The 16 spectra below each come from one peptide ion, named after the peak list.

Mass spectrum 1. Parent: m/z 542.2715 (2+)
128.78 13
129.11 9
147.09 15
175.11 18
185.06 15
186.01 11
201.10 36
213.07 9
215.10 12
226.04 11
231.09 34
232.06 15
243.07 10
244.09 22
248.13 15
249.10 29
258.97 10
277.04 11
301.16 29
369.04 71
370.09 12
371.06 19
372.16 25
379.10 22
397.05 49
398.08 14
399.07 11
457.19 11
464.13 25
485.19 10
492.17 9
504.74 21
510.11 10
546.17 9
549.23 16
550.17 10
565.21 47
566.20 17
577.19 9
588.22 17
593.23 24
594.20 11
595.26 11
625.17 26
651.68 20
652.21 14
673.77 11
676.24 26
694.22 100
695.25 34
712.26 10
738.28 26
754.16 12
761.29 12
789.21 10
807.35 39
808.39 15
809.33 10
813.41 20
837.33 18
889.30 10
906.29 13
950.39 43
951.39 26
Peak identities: 147.09 [y1] | 226.04 [y2-18] | 244.09 [y2] | 249.10 [a2] | 258.97 [b2-18] | 277.04 [b2] | 301.16 [y3] | 372.16 [b3-18] | 464.13 [y4] | 565.21 [y5] | 566.20 [y5 iso1] | 676.24 [y6-18] | 694.22 [y6] | 695.25 [y6 iso1] | 807.35 [y7] | 808.39 [y7 iso1]
Best hit: EFIETYGPK [confident]

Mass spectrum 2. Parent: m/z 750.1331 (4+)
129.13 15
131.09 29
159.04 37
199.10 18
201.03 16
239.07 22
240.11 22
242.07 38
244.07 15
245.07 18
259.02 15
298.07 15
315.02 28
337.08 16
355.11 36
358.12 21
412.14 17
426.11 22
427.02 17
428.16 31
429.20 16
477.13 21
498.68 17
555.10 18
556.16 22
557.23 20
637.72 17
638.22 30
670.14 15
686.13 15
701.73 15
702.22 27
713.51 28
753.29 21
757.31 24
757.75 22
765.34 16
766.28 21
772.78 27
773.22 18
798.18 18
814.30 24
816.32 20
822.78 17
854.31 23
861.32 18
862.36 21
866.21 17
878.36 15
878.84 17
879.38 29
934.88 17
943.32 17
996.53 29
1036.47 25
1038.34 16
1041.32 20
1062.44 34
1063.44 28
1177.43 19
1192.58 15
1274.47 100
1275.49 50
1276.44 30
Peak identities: 199.10 [b2-17] | 298.07 [b3-17] | 315.02 [b3] | 412.14 [b4-17] | 753.29 [y13^2] | 765.34 [y6] | 814.30 [y21^3] | 878.36 [y7] | 1274.47 [b23^2]
Best hit: QSVNELSFNVHTHPTLSEVLDEAFKR [probable]

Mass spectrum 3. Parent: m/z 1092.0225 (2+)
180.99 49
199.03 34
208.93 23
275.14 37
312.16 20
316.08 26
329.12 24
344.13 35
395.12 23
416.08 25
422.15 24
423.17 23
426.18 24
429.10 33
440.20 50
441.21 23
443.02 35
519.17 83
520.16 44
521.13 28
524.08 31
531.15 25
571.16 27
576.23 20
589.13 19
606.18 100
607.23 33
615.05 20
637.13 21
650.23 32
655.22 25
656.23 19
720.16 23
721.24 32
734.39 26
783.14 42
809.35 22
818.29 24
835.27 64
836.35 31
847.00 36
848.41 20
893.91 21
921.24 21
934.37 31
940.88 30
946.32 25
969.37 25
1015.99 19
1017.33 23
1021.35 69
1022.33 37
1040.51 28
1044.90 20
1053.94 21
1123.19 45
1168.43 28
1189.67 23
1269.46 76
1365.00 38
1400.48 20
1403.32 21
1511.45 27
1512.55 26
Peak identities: 275.14 [y3] | 316.08 [a3] | 344.13 [b3] | 422.15 [y4] | 519.17 [y5] | 524.08 [b5-18] | 589.13 [y6-17] | 606.18 [y6] | 607.23 [y6 iso1] | 637.13 [b6-18] | 655.22 [b6] | 721.24 [y7] | 783.14 [b7] | 818.29 [y8-17] | 835.27 [y8] | 836.35 [y8 iso1] | 934.37 [y9] | 1021.35 [y10] | 1022.33 [y10 iso1] | 1168.43 [y11] | 1269.46 [y12] | 1400.48 [y13]
Best hit: VDEPTLQMTFSVNDSPFAGK [confident]

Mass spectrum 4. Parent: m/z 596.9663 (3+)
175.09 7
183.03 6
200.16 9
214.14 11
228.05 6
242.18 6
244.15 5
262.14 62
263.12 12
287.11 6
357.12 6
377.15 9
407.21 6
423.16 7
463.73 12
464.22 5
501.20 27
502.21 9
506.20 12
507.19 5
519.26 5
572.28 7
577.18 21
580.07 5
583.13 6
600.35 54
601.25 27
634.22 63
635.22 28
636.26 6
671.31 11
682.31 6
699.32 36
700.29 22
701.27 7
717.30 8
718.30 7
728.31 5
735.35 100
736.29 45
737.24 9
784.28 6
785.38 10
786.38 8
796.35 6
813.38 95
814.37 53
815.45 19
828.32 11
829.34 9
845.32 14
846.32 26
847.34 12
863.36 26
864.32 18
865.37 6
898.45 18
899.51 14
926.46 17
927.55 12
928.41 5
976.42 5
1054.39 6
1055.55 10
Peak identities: 175.09 [y1] | 262.14 [y2] | 377.15 [y3] | 407.21 [b7^2] | 423.16 [y8-18^2] | 463.73 [b8^2] | 501.20 [b4] | 502.21 [b4 iso1] | 506.20 [y4] | 507.19 [y4 iso1] | 572.28 [a5] | 577.18 [y5] | 600.35 [b5] | 601.25 [b5 iso1] | 634.22 [y6] | 635.22 [y6 iso1] | 671.31 [a6] | 682.31 [b6-17] | 699.32 [b6] | 717.30 [y7-18] | 735.35 [y7] | 736.29 [y7 iso1] | 785.38 [a7] | 796.35 [b7-17] | 813.38 [b7] | 814.37 [b7 iso1] | 845.32 [y8-18] | 846.32 [y8-17] | 847.34 [y8-17 iso1] | 863.36 [y8] | 864.32 [y8 iso1] | 926.46 [b8] | 927.55 [b8 iso1] | 976.42 [y9] | 1054.39 [b9]
Best hit: SRQEVVNLQTGAEDSR [confident]

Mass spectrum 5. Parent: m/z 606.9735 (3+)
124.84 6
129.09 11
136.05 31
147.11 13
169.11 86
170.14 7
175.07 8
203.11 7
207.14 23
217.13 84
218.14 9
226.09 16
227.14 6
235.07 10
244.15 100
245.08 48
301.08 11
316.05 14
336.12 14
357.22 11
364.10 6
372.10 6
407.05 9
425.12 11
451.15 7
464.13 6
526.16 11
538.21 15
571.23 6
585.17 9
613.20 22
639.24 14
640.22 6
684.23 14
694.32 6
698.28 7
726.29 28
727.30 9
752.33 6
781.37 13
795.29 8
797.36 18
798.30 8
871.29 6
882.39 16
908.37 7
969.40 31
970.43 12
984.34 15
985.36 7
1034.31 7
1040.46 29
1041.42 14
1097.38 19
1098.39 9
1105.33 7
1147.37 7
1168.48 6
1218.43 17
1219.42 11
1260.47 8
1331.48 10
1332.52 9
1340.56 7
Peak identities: 129.09 [y1-18] | 136.05 [imm. Y] | 147.11 [y1] | 217.13 [a2] | 226.09 [y2-18] | 244.15 [y2] | 316.05 [b3] | 357.22 [y3] | 451.15 [a4] | 585.17 [y11^2] | 694.32 [y6] | 752.33 [y14^2] | 781.37 [y7] | 882.39 [y8] | 969.40 [y9] | 970.43 [y9 iso1] | 1040.46 [y10] | 1041.42 [y10 iso1] | 1168.48 [y11] | 1331.48 [b13-18] | 1332.52 [b13-18 iso1] | 1340.56 [y13]
Best hit: IMAYGDQASTSSHLIPK [confident]

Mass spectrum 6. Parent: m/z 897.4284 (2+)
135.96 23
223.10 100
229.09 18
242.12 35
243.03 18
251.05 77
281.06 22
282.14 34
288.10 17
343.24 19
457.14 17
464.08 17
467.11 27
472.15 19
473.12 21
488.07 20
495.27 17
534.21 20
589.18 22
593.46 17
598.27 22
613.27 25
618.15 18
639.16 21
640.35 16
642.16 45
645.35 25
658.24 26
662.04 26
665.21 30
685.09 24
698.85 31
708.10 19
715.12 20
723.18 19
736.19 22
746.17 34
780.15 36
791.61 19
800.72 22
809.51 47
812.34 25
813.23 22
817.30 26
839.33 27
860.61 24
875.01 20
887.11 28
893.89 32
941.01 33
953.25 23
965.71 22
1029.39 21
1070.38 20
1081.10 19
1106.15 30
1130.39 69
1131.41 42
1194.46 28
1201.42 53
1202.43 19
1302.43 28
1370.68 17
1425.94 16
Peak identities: 135.96 [imm. Y] | 223.10 [a2] | 251.05 [b2] | 464.08 [a4 or y7^2] | 534.21 [y4-17] | 665.21 [y5] | 812.34 [y6] | 1130.39 [y9] | 1131.41 [y9 iso1] | 1201.42 [y10] | 1202.43 [y10 iso1] | 1302.43 [y11]
Best hit: SYLQTAGFNFNQFEK [confident]

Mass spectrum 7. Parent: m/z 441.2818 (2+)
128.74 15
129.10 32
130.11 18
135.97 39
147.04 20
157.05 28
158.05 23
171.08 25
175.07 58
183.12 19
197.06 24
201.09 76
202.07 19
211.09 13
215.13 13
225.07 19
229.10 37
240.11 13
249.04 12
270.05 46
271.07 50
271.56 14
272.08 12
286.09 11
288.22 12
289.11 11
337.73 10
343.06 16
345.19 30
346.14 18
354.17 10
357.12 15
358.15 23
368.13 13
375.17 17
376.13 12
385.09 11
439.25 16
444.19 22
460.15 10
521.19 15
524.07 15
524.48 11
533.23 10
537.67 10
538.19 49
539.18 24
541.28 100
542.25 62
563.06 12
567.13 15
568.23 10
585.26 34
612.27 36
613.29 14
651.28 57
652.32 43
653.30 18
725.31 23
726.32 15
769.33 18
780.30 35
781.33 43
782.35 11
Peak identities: 129.10 [a2] | 157.05 [b2] | 175.07 [y1] | 270.05 [b3] | 271.07 [y5^2] | 345.19 [y3] | 444.19 [y4] | 541.28 [y5] | 612.27 [y6] | 613.29 [y6 iso1] | 725.31 [y7]
Best hit: GVLAPVIGR [confident]

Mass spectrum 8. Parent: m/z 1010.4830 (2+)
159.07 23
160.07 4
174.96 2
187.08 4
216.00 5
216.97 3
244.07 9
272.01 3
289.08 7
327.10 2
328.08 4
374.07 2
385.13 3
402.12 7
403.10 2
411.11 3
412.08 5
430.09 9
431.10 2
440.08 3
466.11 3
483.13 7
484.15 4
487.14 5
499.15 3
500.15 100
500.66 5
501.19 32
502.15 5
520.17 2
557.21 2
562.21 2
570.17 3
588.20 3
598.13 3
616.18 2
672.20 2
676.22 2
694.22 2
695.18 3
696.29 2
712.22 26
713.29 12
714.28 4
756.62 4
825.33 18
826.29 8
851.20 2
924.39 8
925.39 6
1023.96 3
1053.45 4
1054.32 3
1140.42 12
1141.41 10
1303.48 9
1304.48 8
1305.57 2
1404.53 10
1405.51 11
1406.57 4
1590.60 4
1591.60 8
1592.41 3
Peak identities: 174.96 [y1] | 187.08 [b2] | 216.00 [a3] | 244.07 [b3] | 272.01 [y2-17] | 289.08 [y2] | 385.13 [y3-18] | 402.12 [a4] | 403.10 [y3] | 412.08 [b4-18] | 430.09 [b4] | 431.10 [b4 iso1] | 483.13 [y4-17] | 500.15 [y4] | 588.20 [a5] | 616.18 [b5] | 694.22 [y6-18] | 695.18 [y6-17] | 712.22 [y6] | 713.29 [y6 iso1] | 825.33 [y7] | 826.29 [y7 iso1] | 924.39 [y8] | 1053.45 [y9] | 1054.32 [y9 iso1] | 1140.42 [y10] | 1141.41 [y10 iso1] | 1303.48 [y11] | 1304.48 [y11 iso1] | 1404.53 [y12] | 1405.51 [b12] | 1406.57 [b12 iso1] | 1590.60 [y13]
Best hit: SVGWWTYSEVLPDPNNR [confident]

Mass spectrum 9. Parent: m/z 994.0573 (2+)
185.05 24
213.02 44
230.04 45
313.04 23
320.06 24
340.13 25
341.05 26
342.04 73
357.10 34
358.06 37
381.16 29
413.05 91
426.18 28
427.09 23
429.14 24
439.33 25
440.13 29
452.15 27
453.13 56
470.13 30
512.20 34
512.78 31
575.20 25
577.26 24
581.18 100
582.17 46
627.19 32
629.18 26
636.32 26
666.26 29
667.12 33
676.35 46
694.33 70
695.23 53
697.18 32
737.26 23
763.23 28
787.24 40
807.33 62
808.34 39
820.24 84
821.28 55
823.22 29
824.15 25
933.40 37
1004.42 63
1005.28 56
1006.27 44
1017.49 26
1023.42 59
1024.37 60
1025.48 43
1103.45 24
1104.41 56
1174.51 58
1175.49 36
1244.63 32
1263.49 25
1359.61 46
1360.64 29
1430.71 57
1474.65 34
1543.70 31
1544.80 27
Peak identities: 213.02 [b2-17] | 230.04 [b2] | 313.04 [b3-18] | 426.18 [b4-18] | 676.35 [y6] | 1017.49 [y9] | 1244.63 [y11] | 1359.61 [y12] | 1360.64 [y12 iso1] | 1430.71 [y13] | 1543.70 [y14] | 1544.80 [y14 iso1]
Best hit: QTTILADNLELVSIITSR [probable]

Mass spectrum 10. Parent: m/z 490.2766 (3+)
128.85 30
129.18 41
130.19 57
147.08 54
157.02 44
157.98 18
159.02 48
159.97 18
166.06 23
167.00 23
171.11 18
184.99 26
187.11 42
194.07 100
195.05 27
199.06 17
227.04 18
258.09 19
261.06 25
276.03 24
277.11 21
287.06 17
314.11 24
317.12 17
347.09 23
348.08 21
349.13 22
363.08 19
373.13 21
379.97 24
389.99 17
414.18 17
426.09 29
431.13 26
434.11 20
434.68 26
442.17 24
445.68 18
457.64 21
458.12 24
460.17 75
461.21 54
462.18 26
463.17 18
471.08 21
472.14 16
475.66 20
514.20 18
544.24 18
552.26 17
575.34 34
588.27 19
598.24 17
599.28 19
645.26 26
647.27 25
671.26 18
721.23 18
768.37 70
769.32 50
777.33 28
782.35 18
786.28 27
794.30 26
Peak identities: 129.18 [y1-18] | 147.08 [y1] | 258.09 [y2-18] | 276.03 [y2] | 363.08 [y3] | 442.17 [b4 or y4-18] | 457.64 [y8^2] | 460.17 [y4] | 514.20 [y9^2] | 777.33 [y7]
Best hit: KVDVIHGFIPSEK [confident]

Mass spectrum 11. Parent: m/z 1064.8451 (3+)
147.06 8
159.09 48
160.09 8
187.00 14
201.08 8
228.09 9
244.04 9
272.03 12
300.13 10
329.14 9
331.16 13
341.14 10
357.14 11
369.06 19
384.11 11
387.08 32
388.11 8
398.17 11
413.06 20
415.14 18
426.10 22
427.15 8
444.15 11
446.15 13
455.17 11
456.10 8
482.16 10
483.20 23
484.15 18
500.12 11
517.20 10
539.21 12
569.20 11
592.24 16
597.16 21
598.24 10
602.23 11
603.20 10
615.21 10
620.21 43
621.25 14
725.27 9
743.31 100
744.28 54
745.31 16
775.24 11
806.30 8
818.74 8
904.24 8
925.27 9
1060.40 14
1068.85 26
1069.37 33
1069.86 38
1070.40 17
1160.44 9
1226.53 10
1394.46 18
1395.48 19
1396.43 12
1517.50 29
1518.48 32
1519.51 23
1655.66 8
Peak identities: 147.06 [y1] | 159.09 [imm. W] | 201.08 [b2] | 331.16 [y3] | 369.06 [b3-18] | 387.08 [b3] | 388.11 [b3 iso1] | 446.15 [y4] | 482.16 [b4-18] | 500.12 [b4] | 517.20 [y5] | 597.16 [b5-18] | 598.24 [b5-18 iso1] | 615.21 [b5] | 725.27 [b6-18 or y7-18] | 743.31 [y7 or b6] | 925.27 [b8-18 or y18-18^2] | 1069.37 [y21^2] | 1160.44 [y12] | 1517.50 [y15] | 1518.48 [y15 iso1]
Best hit: EAWLDQVTIPATNVHPMETGSGDPEADALK [probable]

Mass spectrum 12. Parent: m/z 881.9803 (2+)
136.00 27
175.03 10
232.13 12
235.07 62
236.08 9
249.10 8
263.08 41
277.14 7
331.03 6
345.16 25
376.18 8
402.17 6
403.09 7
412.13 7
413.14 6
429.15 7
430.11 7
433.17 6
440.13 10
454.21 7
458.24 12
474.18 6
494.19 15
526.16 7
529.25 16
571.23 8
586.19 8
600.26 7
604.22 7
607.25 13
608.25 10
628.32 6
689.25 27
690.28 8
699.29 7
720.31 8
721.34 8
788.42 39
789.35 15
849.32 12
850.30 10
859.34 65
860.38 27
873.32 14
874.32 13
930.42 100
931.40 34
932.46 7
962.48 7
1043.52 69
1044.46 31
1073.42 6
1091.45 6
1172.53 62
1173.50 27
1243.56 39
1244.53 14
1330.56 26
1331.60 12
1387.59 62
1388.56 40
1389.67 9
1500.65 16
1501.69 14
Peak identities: 136.00 [imm. Y] | 175.03 [y1] | 232.13 [y2] | 235.07 [a2] | 263.08 [b2] | 345.16 [y3] | 376.18 [b3] | 433.17 [b4] | 440.13 [y4-18] | 458.24 [y4] | 529.25 [y5] | 689.25 [y6] | 690.28 [y6 iso1] | 720.31 [b7] | 788.42 [y7] | 789.35 [y7 iso1] | 859.34 [y8] | 860.38 [y8 iso1] | 930.42 [y9] | 931.40 [y9 iso1] | 1043.52 [y10] | 1044.46 [y10 iso1] | 1172.53 [y11] | 1173.50 [y11 iso1] | 1243.56 [y12] | 1244.53 [y12 iso1] | 1330.56 [y13] | 1331.60 [y13 iso1] | 1387.59 [y14] | 1388.56 [y14 iso1] | 1500.65 [y15] | 1501.69 [y15 iso1]
Best hit: VYLGSAELAAVC[Carbamidomethyl]ALLGR [confident]

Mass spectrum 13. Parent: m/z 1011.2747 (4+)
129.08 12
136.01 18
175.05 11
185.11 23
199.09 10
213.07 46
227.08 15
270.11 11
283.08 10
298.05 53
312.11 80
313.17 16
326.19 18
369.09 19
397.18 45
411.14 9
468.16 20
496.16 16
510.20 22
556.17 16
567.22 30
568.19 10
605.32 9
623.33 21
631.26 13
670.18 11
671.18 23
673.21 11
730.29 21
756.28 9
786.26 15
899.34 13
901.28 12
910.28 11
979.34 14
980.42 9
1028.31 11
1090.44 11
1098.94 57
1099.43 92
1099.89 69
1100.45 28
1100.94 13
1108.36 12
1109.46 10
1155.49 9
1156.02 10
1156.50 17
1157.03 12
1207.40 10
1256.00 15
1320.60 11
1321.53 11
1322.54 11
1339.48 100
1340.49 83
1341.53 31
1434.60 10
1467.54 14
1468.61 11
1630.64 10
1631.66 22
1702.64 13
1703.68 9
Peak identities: 136.01 [imm. Y] | 175.05 [y1] | 185.11 [a2] | 213.07 [b2] | 298.05 [a3] | 312.11 [y2] | 326.19 [b3] | 556.17 [y4] | 605.32 [b6-18] | 623.33 [b6] | 670.18 [y11^2] | 671.18 [y5] | 786.26 [y6] | 899.34 [y7] | 1028.31 [y8] | 1098.94 [y19^2] | 1108.36 [y30^3] | 1156.02 [y20^2] | 1156.50 [b11] | 1207.40 [y33^3] | 1256.00 [y22^2] | 1321.53 [y11-18] | 1339.48 [y11] | 1340.49 [y11 iso1] | 1434.60 [y26-18^2] | 1467.54 [y12] | 1468.61 [y12 iso1] | 1630.64 [y13]
Best hit: IVLPLSPDYTGYGGVSLIPEAVVAYKPTLEIDDEDHR [confident]

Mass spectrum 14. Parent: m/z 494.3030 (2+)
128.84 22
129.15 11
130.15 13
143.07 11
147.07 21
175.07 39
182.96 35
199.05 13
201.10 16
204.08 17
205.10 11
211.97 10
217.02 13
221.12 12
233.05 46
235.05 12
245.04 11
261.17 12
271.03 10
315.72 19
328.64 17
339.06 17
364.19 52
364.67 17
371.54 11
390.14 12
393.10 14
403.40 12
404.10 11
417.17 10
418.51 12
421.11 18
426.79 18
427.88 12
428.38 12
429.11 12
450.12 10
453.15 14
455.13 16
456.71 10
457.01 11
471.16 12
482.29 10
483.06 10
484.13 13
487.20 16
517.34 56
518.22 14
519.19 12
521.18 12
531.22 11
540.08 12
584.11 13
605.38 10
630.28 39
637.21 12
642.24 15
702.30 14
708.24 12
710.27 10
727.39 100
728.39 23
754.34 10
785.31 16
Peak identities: 175.07 [y1] | 233.05 [a2] | 261.17 [b2] | 364.19 [y6^2] | 453.15 [b4-18] | 471.16 [b4] | 517.34 [y4] | 518.22 [y4 iso1] | 630.28 [y5] | 727.39 [y6] | 728.39 [y6 iso1]
Best hit: FLPIKVDR [confident]

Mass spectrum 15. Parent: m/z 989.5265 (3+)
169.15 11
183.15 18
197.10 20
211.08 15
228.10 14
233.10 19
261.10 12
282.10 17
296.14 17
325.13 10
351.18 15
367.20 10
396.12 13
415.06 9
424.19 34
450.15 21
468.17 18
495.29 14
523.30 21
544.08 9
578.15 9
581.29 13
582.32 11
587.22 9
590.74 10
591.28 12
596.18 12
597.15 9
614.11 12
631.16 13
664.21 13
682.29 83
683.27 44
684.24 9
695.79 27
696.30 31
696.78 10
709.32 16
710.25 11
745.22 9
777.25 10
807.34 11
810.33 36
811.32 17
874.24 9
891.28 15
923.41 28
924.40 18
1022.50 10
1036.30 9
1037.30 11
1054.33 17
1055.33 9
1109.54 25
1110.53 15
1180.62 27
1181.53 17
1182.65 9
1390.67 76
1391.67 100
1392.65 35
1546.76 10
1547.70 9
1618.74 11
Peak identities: 233.10 [a2] | 261.10 [b2] | 590.74 [y11^2] | 631.16 [b6-17] | 664.21 [y6-18] | 682.29 [y6] | 683.27 [y6 iso1] | 696.30 [y13^2] | 745.22 [b7-17 or y14^2] | 810.33 [y7] | 811.32 [y7 iso1] | 874.24 [b8-17] | 891.28 [b8] | 923.41 [y8] | 924.40 [y8 iso1] | 1022.50 [y9] | 1036.30 [b9-18] | 1037.30 [b9-17] | 1054.33 [b9] | 1055.33 [b9 iso1] | 1109.54 [y10] | 1110.53 [y10 iso1] | 1180.62 [y11] | 1181.53 [y11 iso1] | 1390.67 [y13] | 1546.76 [y15] | 1547.70 [y15 iso1]
Best hit: IFSEGNNEYPVVAGVPIASVLKPFGSFK [probable]

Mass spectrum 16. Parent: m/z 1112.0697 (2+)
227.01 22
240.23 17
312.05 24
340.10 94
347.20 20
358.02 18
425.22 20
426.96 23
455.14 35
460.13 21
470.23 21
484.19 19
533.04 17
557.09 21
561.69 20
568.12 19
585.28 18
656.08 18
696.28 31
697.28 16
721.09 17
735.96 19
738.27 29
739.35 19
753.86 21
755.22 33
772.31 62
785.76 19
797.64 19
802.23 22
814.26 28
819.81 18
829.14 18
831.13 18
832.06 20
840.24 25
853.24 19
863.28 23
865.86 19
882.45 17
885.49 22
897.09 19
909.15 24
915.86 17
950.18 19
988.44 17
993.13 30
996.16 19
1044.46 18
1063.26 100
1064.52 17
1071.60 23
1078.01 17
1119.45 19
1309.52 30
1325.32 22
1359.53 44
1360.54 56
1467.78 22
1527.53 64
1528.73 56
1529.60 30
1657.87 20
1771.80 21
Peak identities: 312.05 [a3] | 340.10 [b3] | 347.20 [y3] | 425.22 [a4] | 460.13 [y4] | 568.12 [b5] | 696.28 [b6] | 697.28 [b6 iso1] | 755.22 [y7-17 or y14-18^2] | 772.31 [y7] | 885.49 [y8] | 1359.53 [y12] | 1527.53 [y14] | 1528.73 [y14 iso1]
Best hit: LPELDQPAPEFTLPTNIGDR [probable]

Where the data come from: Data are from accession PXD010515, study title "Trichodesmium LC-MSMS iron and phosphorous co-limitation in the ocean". The biological source of the sample is Trichodesmium erythraeum IMS101. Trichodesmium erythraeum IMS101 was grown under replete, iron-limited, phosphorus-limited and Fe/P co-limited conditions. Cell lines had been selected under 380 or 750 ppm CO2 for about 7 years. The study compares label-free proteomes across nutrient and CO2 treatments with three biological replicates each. Conditions of this sample: strain: IMS101. The peptides come from proteins digested with trypsin. Acquired on Orbitrap Fusion. The fragment scans are low resolution (about ±0.5 m/z).